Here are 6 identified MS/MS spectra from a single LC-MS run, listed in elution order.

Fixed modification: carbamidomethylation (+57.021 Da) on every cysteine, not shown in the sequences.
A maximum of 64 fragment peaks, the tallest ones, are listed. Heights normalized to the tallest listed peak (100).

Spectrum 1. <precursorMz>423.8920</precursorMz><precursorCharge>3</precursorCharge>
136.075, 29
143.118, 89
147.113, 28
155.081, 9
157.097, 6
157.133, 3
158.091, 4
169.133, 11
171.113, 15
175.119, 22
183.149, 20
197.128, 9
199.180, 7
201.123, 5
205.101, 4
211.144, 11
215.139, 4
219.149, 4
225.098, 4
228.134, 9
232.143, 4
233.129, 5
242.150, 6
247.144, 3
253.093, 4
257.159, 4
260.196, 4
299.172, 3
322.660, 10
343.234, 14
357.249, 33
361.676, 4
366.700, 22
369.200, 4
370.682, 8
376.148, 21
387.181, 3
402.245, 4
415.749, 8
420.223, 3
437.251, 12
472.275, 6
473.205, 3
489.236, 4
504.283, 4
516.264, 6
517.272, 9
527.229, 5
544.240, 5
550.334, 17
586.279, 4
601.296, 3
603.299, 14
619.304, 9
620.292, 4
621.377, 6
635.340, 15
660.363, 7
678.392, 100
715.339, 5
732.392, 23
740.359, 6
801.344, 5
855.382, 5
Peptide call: LHM(+15.99)ELIDLNR (confidence 90%)
Modified residues: oxidation on M3
Formula: C54H92N16O17S
Calculated mass: 1268.6547 Da
Error: -0.4 ppm
Source protein: 4-hydroxy-tetrahydrodipicolinate synthase (dapA, Q1LPH2)
Taxon: Cupriavidus metallidurans
Assigned peaks: y1 (175.119), y3 (402.245), y4 (517.272), b4 (527.229), y1-NH3 (158.091)

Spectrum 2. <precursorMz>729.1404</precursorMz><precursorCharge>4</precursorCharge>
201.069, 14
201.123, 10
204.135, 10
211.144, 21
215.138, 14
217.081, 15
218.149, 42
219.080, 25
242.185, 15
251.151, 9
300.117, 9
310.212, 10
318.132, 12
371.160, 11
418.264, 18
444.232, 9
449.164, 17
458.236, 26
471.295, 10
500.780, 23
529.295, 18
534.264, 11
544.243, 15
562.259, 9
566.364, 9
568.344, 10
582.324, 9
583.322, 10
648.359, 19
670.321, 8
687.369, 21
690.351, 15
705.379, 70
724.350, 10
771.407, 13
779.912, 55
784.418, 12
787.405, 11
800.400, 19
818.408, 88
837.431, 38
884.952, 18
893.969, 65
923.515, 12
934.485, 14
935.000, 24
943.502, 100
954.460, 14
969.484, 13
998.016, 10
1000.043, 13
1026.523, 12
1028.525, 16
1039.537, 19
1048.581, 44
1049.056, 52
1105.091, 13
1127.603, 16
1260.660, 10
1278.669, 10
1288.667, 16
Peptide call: MSETLKQPIVIDNRPGASGTIGTETVAK (confidence 99%)
Modified residues: none
Formula: C124H213N35O43S
Calculated mass: 2912.5277 Da
Error: +1.6 ppm
Source protein: Extra-cytoplasmic Solute Receptor (bug, Q1LK65)
Taxon: Cupriavidus metallidurans
Assigned peaks: y2 (218.149), y4 (418.264), y6 (648.359), y7 (705.379), y14 (1288.667), y16^2 (779.912), y17^2 (837.431), y18^2 (893.969), y19^2 (943.502), y20^2 (1000.043), y21^2 (1048.581), b2 (219.080), b4 (449.164), b5 (562.259), b6 (690.351), b7 (818.408), b8^2 (458.236), b9 (1028.525), b10 (1127.603), b19^2 (998.016), b21^2 (1105.091), y2-NH3 (201.123), y5-H2O (529.295), y7-H2O (687.369), y16-NH3^2 (771.407), y18-H2O^2 (884.952), y19-H2O^2 (934.485), y19-NH3^2 (935.000), b2-H2O (201.069), b5-H2O (544.243), b7-H2O (800.400), b20-H2O^2 (1039.537), int. PI (211.144), int. TL (215.138), int. SE (217.081), int. LK (242.185), int. SET-H2O (300.117), int. PIV (310.212), int. SET (318.132), int. TLKQ (471.295)

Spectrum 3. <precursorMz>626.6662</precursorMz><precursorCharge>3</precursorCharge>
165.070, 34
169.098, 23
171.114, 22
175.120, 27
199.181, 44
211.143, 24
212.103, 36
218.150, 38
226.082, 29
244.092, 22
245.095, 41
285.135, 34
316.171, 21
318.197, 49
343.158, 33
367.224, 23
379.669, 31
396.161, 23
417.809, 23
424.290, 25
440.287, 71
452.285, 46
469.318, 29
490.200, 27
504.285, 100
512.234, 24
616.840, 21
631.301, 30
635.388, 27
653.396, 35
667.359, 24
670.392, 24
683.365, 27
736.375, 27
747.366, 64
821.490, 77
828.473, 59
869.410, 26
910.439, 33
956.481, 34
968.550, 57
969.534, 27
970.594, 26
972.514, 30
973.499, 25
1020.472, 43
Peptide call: KLLNPSPAFYNEPM(+15.99)LK (confidence 90%)
Modified residues: oxidation on M14
Formula: C87H136N20O24S
Calculated mass: 1876.9757 Da
Error: +0.6 ppm
Source protein: Acetylornithine aminotransferase (argD, Q1LJE1)
Taxon: Cupriavidus metallidurans
Assigned peaks: y4 (504.285), y6 (747.366), y7 (910.439), b4 (469.318), b6 (653.396), b8 (821.490), b9 (968.550), b13^2 (736.375), y4-CH4SO (440.287), b4-NH3 (452.285), b6-H2O (635.388), b6-H2O^2 (318.197)

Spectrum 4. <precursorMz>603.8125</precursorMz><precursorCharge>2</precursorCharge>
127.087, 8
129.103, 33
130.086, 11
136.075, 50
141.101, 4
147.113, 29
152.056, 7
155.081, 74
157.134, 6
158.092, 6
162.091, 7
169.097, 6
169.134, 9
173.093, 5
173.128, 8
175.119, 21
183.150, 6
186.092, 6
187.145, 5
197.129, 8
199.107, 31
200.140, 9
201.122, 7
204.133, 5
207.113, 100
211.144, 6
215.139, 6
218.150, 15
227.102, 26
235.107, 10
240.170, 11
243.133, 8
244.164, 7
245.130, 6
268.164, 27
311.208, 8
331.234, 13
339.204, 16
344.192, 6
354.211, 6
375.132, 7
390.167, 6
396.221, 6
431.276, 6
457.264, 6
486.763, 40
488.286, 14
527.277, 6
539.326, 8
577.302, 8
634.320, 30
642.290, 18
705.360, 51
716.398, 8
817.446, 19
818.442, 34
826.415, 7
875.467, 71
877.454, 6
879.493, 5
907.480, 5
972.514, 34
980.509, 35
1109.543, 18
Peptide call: SFPGLAGMDLAK (confidence 99%)
Modified residues: none
Formula: C54H87N13O16S
Calculated mass: 1205.6114 Da
Error: -0.8 ppm
Source protein: Carbamoyl phosphate synthase small chain (carA, Q1LLA2)
Taxon: Cupriavidus metallidurans
Assigned peaks: y1 (147.113), y2 (218.150), y3 (331.234), y5 (577.302), y6 (634.320), y7 (705.360), y8 (818.442), y9 (875.467), y10 (972.514), y10^2 (486.763), b2 (235.107), y1-H2O (129.103), y1-NH3 (130.086), y2-H2O (200.140), y2-NH3 (201.122), a2 (207.113), int. PG-CO (127.087), int. PG (155.081), int. FP (245.130), int. PGL (268.164), int. PGLA (339.204), int. AGMD (375.132), int. PGLAG (396.221)

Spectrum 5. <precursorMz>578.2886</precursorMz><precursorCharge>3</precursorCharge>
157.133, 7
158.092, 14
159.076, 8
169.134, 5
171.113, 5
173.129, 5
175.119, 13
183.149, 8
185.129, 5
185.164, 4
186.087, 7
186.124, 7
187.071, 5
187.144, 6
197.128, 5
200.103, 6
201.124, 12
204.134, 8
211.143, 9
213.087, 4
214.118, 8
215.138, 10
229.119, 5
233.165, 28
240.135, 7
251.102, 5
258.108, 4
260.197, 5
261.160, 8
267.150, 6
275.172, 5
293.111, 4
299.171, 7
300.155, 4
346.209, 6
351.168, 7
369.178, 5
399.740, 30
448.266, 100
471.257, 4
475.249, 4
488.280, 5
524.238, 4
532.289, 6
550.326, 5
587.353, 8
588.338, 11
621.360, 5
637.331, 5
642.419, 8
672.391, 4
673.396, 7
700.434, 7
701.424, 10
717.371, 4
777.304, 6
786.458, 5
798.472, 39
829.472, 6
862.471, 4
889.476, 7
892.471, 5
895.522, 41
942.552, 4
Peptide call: QDDFAAEVAAQVAAAQK (confidence 90%)
Modified residues: none
Formula: C74H117N21O27
Calculated mass: 1731.8428 Da
Error: +0.7 ppm
Source protein: Elongation factor Ts (tsf, Q1LNF7)
Taxon: Cupriavidus metallidurans
Assigned peaks: y2 (275.172), y3 (346.209), y5 (488.280), y6 (587.353), y8 (786.458), b7 (777.304), y5-NH3 (471.257)
Looks chimeric with: FLPPLLEAAGK (2+, m/z 578.34): y2 (204.134), b2 (261.160), y5 (475.249), y6 (588.338), y7 (701.424), y8 (798.472), y9 (895.522)

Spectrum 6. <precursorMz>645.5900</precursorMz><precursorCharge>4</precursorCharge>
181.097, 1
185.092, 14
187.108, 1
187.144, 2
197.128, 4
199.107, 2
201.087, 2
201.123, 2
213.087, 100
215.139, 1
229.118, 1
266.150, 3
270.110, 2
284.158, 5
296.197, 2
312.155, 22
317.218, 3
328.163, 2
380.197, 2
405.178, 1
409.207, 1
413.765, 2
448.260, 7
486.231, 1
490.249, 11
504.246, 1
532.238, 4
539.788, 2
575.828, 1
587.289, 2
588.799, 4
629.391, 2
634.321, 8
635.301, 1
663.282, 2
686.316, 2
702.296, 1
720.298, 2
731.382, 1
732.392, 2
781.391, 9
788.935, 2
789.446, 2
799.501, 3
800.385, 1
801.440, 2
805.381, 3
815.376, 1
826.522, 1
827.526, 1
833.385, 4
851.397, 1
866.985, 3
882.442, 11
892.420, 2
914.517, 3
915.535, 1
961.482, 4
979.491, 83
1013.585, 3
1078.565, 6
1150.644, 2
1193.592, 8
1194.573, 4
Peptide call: AEPDGYTLGVLANQHVINVHLYR (confidence 90%)
Modified residues: none
Formula: C116H179N33O34
Calculated mass: 2578.3292 Da
Error: +0.6 ppm
Source protein: Extra-cytoplasmic solute receptor (bugT, Q1LCY5)
Taxon: Cupriavidus metallidurans
Assigned peaks: y6 (801.440), y7 (914.517), y8 (1013.585), y9 (1150.644), y9^2 (575.828), y12^2 (732.392), y13^2 (788.935), y15^2 (866.985), b2 (201.087)

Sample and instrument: The sample comes from Cupriavidus metallidurans CH34. Sample details: medium: Tris-buffered mineral salt medium with sodium gluconate. Proteins were proteolysed with trypsin. The measurements used Orbitrap Exploris 480 as the mass spectrometer and HCD for fragmentation.